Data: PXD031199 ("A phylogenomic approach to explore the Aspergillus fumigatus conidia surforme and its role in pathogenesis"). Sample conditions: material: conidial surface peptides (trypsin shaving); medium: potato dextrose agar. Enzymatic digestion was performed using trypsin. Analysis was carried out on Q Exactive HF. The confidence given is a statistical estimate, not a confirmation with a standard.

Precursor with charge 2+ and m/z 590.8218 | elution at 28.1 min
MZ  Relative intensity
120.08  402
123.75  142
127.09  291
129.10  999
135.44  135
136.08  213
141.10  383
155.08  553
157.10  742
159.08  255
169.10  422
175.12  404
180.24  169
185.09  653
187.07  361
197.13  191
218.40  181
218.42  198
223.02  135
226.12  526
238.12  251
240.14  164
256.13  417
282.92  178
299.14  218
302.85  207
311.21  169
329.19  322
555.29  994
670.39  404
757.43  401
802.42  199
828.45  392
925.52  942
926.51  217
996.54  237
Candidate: SPAPASPVVAER
Confidence: 99%
Runners-up: none
Formula: C51H85N15O17 | Theoretical neutral mass: 1179.6248 Da | Precursor error: +3.6 ppm | Intensity explained: 38% | Backbone bonds with an ion: 6 of 11 | Order not fixed by the main ion series: S1-P2, P7-E11
Fragment matches: 175.12 = y1; 670.39 = y6; 757.43 = y7; 828.45 = y8; 925.52 = y9; 996.54 = y10; 185.09 = b2; 256.13 = b3; 238.12 = b3-18; 157.10 = a2; 240.14 = internal APA